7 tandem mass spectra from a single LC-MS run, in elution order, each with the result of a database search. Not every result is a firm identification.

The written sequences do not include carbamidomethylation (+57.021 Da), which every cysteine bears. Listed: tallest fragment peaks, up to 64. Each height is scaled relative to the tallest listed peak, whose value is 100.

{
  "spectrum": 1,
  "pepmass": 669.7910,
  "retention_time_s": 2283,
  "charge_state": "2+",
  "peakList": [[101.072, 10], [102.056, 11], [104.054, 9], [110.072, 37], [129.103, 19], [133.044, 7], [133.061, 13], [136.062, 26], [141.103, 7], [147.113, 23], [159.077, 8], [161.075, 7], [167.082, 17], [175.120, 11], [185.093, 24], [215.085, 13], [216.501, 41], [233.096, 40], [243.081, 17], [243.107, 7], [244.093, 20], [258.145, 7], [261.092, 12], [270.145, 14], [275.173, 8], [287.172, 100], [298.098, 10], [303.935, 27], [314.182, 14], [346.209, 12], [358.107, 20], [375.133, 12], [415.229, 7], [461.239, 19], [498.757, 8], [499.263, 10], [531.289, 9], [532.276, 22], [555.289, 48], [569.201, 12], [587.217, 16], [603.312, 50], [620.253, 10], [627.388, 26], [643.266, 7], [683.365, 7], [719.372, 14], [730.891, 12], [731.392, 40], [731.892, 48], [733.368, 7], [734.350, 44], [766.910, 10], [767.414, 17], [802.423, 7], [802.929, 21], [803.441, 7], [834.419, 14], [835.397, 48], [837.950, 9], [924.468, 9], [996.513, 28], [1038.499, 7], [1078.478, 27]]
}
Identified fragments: [(101.072, "Imm-Q"), (102.056, "a(1)"), (104.054, "Imm-M"), (129.103, "y(1)-H2O"), (147.113, "y(1)"), (233.096, "a(2)"), (243.081, "b(2)-H2O"), (258.145, "y(2)-NH3"), (261.092, "b(2)"), (275.173, "y(2)"), (346.209, "y(3)"), (358.107, "b(3)-H2O"), (375.133, "internal MDQ"), (461.239, "y(4)"), (532.276, "y(5)"), (587.217, "b(5)-H2O"), (603.312, "y(6)"), (734.350, "y(7)"), (835.397, "y(8)"), (1078.478, "y(10)")]
ID: EMDQTMAAN[+0.9840]AQK
Probability: 0.99
Mods: deamidation on N9
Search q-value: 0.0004
Protein match: UMP-CMP kinase (Cmpk1, Q9DBP5)
Position in protein: 75-86
Taxon: Mus musculus
Precursor neutral mass: 1337.567 Da
Order taken from the database: E1-M2, D3-Q4

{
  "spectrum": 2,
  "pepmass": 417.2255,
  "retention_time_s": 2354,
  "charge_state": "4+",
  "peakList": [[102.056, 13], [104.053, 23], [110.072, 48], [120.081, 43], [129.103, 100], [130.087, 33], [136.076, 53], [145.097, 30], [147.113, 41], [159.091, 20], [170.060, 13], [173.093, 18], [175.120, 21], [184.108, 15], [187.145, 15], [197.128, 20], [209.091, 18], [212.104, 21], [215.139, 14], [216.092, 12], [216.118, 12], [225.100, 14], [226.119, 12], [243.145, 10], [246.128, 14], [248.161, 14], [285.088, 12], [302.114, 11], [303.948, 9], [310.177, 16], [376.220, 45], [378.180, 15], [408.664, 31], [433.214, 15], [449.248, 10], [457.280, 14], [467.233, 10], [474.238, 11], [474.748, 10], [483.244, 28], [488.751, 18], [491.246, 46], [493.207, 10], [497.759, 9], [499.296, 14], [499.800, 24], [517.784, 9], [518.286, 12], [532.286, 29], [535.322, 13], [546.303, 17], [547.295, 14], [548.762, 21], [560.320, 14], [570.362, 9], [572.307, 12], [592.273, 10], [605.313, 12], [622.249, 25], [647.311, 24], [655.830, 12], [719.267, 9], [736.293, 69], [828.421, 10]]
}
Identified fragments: [(104.053, "Imm-M"), (110.072, "Imm-H"), (129.103, "y(1)-H2O"), (130.087, "y(1)-NH3"), (147.113, "y(1)"), (226.119, "b(2)-NH3"), (243.145, "b(2)"), (246.128, "y(5) 2+"), (248.161, "y(2)"), (376.220, "y(4)"), (457.280, "b(4)"), (474.238, "y(9)-H2O 2+"), (483.244, "y(9) 2+"), (491.246, "y(5)"), (548.762, "y(10) 2+"), (570.362, "b(5)"), (605.313, "y(11) 2+"), (647.311, "y(12)-NH3 2+"), (655.830, "y(12) 2+"), (828.421, "y(8)")]
ID: NKLTIMHSHIN[+0.9840]GATK
Probability: 0.99
Mods: deamidation on N11
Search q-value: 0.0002
Protein match: E3 ubiquitin/ISG15 ligase TRIM25 (Trim25, Q61510)
Position in protein: 203-217
Taxon: Mus musculus
Precursor neutral mass: 1664.873 Da
Order taken from the database: N1-K2, S8-I10, G12-A13

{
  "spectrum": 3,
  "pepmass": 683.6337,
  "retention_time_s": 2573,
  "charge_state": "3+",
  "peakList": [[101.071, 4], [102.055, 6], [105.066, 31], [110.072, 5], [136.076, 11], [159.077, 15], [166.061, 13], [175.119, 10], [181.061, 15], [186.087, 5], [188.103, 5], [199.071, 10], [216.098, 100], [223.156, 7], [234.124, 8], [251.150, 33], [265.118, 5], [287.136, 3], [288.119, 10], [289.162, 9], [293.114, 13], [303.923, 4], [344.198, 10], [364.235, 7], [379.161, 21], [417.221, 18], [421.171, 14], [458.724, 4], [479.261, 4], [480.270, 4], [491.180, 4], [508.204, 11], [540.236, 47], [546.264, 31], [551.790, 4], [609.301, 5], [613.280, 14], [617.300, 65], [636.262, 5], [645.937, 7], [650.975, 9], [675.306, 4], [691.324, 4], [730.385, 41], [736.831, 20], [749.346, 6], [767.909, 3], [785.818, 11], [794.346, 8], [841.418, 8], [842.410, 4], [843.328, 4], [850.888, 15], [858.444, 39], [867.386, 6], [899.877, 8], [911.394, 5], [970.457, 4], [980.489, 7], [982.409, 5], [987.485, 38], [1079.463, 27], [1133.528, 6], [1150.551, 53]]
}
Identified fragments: [(101.071, "Imm-Q"), (102.055, "Imm-E"), (110.072, "Imm-H"), (175.119, "y(1)"), (223.156, "a(2)"), (251.150, "b(2)"), (344.198, "y(6) 2+"), (364.235, "b(3)"), (458.724, "y(8)-H3PO4 2+"), (479.261, "b(4)"), (645.937, "y(16) 3+"), (650.975, "precursor-H3PO4 3+"), (736.831, "y(13)-H3PO4 2+"), (785.818, "y(13) 2+"), (794.346, "y(14)-H3PO4 2+"), (843.328, "y(14) 2+"), (850.888, "y(15)-H3PO4 2+"), (899.877, "y(15) 2+")]
ID: IHIDPESQDCS[+79.9663]PATSRR
Probability: 0.80
Could also be: IHIDPESQDCSPATS[+79.9663]RR [0.05]; something else [0.15]
Positional isomers that this scan does not fully resolve.
Protein match: PDZ and LIM domain protein 4 (Pdlim4, P70271)
Position in protein: 101-117
Taxon: Mus musculus
Precursor neutral mass: 2047.879 Da

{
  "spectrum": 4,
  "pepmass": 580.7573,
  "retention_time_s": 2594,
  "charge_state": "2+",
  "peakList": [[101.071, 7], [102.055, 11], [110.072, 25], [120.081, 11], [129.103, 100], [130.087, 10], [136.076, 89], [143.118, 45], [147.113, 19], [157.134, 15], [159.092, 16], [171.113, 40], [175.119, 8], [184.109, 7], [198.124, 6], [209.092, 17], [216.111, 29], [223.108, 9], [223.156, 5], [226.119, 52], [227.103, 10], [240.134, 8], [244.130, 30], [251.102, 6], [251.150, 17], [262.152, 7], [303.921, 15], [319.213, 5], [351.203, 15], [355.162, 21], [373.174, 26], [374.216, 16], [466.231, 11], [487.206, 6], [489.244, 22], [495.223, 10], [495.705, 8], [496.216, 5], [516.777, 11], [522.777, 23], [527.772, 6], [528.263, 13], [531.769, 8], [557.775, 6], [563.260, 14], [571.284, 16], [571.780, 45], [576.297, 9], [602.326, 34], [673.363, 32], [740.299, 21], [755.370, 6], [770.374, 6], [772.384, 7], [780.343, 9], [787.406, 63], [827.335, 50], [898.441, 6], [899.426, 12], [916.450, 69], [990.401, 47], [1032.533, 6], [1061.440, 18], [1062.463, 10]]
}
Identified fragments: [(120.081, "Imm-F"), (129.103, "y(1)-H2O"), (130.087, "y(1)-NH3"), (136.076, "Imm-Y"), (143.118, "a(2)"), (147.113, "y(1)"), (171.113, "b(2)"), (351.203, "y(3)"), (466.231, "y(4)"), (495.705, "y(8) 2+"), (740.299, "y(6)"), (827.335, "y(7)"), (990.401, "y(8)"), (1061.440, "y(9)")]
ID: VAYSCNN[+0.9840]GFK
Probability: 0.98
Mods: deamidation on N7
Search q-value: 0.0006
Precursor neutral mass: 1159.500 Da
Order taken from the database: C5-N6, G8-F9

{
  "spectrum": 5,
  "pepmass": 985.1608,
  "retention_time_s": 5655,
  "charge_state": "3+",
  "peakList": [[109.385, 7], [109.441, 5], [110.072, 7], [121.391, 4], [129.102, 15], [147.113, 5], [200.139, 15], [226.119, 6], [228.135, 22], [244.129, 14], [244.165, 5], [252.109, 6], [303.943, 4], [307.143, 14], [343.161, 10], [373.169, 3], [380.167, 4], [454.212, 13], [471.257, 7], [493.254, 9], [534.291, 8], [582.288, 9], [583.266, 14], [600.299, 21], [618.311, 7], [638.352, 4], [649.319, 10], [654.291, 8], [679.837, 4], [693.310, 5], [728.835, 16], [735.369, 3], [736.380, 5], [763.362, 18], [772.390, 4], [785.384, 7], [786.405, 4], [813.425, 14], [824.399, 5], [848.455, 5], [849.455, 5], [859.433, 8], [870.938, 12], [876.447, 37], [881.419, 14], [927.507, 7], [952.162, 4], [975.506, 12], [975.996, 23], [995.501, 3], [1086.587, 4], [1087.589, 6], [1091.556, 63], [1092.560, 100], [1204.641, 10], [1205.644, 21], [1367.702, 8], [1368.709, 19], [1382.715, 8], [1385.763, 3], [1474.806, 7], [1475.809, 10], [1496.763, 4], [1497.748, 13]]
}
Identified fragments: [(772.390, "y(19)-H2O 2+"), (813.425, "y(9)"), (859.433, "y(20) 2+")]
ID: GAAAAAGSPGPGVQ[+0.9840]AARGATGPGPGPGPPSGGAATR via the M+1 peak
Probability: 0.30
Could also be: GAAAAAGSPGPGVQAARGATGPGPGPGPPSGGAATR via the M+2 peak [0.20]; YHSTWPRWGGERPSRLNSVDWHTK via the M+1 peak [0.10]; something else [0.40]
Precursor neutral mass: 2952.461 Da (M+1 peak)

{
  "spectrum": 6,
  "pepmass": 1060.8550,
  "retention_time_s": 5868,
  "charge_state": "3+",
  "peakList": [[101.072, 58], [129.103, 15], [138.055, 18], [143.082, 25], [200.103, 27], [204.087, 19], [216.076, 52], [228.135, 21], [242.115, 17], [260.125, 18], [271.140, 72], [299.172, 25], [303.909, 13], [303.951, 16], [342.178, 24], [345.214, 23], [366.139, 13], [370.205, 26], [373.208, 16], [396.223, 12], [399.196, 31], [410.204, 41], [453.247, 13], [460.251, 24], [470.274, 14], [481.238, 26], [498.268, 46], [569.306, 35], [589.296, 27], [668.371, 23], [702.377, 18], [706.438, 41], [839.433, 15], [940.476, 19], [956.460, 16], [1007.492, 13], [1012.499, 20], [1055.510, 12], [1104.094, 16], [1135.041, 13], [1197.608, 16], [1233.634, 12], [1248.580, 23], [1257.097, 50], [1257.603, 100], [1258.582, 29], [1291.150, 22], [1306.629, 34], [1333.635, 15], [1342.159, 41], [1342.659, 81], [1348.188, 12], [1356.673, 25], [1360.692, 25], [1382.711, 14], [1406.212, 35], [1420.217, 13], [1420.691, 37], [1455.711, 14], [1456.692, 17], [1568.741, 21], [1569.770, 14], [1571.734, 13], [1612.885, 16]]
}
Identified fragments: [(101.072, "Imm-Q"), (129.103, "y(1)-H2O"), (143.082, "b(2)"), (228.135, "internal AGV"), (271.140, "b(3)"), (299.172, "internal AGVA"), (342.178, "b(4)"), (399.196, "b(5)"), (460.251, "y(4)"), (470.274, "a(6)"), (481.238, "b(6)-NH3"), (498.268, "b(6)"), (569.306, "b(7)"), (589.296, "y(5)"), (668.371, "b(8)"), (702.377, "y(6)"), (839.433, "y(7)"), (940.476, "y(8)"), (1012.499, "y(19) 2+"), (1197.608, "y(11)"), (1248.580, "y(23)-NH3 2+"), (1257.097, "y(23) 2+"), (1257.603, "y(23) 2+ iso1"), (1306.629, "y(24) 2+"), (1333.635, "y(25)-NH3 2+"), (1342.159, "y(25) 2+"), (1342.659, "y(25) 2+ iso1"), (1382.711, "y(13)"), (1420.217, "y(27) 2+"), (1455.711, "y(28) 2+"), (1568.741, "y(15)")]
ID: AAQAGVAVGDW[+31.9898]VLNIDGENAGSLTHIEAQNK
Probability: 0.85
Could also be: something else [0.15]
Mods: dioxidation on W11
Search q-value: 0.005
Protein match: PDZ and LIM domain protein 7 (Pdlim7, Q3TJD7)
Position in protein: 39-69
Taxon: Mus musculus
Precursor neutral mass: 3179.543 Da
Order taken from the database: G9-V12, L13-D16, G17-E18, N19-A20, G21-L23, A28-K31

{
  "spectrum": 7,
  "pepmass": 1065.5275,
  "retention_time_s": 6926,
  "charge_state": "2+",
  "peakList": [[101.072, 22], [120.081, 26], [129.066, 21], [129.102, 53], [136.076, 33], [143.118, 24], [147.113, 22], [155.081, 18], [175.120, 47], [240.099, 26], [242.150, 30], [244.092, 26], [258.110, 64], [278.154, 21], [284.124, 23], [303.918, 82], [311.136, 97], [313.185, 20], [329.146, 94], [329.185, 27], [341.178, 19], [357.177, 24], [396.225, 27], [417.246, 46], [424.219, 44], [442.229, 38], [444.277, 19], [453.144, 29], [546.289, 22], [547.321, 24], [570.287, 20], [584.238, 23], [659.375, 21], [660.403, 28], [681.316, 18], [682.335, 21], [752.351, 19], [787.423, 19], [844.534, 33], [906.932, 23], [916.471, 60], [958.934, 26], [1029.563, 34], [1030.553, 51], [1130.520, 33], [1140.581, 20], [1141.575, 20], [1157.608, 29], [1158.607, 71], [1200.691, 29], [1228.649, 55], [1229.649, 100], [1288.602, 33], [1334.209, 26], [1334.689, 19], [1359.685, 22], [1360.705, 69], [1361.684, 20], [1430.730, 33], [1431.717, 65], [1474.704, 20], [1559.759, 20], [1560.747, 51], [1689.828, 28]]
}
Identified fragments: [(101.072, "Imm-Q"), (175.120, "y(1)"), (240.099, "b(2)-H2O"), (242.150, "internal LQ"), (258.110, "b(2)"), (311.136, "b(3)-H2O"), (313.185, "internal QAL"), (329.146, "b(3)"), (417.246, "y(3)"), (424.219, "b(4)-H2O"), (442.229, "b(4)"), (546.289, "y(4)"), (570.287, "b(5)"), (659.375, "y(5)"), (681.316, "b(6)-H2O"), (752.351, "b(7)-H2O"), (787.423, "y(6)"), (916.471, "y(7)"), (1029.563, "y(8)"), (1140.581, "y(9)-H2O"), (1141.575, "y(9)-NH3"), (1158.607, "y(9)"), (1229.649, "y(10)"), (1360.705, "y(11)"), (1431.717, "y(12)"), (1560.747, "y(13)")]
ID: EQALQEAMAQ[+0.9840]LEQLELER
Probability: 0.65
Could also be: EQALQEAMAQLEQLELER via the M+1 peak [0.25]
Either deamidation, or the instrument picked a heavier isotope.
Protein match: Switch-associated protein 70 (Swap70, Q6A028)
Position in protein: 493-510
Taxon: Mus musculus
Precursor neutral mass: 2129.040 Da

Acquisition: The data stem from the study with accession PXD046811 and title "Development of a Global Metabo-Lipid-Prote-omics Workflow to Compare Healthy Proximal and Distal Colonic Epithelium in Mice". This sample is of Mus musculus origin. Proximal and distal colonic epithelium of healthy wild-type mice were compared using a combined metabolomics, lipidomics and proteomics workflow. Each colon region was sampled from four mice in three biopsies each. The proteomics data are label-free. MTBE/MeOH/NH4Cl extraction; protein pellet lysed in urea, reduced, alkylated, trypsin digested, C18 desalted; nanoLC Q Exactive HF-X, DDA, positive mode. The enzyme used for digestion was trypsin. Instrument = Q Exactive HF-X; fragmentation = HCD.